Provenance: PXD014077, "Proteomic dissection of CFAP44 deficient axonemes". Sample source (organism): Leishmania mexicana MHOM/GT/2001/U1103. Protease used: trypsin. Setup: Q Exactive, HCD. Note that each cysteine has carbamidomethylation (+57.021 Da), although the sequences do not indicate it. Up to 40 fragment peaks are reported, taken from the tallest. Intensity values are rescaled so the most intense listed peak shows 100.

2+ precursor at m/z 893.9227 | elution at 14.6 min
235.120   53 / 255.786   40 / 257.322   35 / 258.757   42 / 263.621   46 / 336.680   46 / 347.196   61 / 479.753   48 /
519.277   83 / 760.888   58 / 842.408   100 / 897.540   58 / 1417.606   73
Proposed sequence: KLQEETSEGHETAAEK [0.90]
PTMs: none; Monoisotopic mass: 1785.8381 Da; Matched intensity: 43%; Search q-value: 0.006; Protein's organism: Leishmania mexicana; Neutral mass: 1785.831 Da
Ions assigned:
235.120   53 <?> / 255.786   40 <?> / 257.322   35 <?> / 258.757   42 <?> / 263.621   46 <?> / 336.680   46 <?> / 347.196   61 <y3> / 479.753   48 <?> /
519.277   83 <y5> / 760.888   58 <?> / 842.408   100 <y8> / 897.540   58 <?> / 1417.606   73 <y13>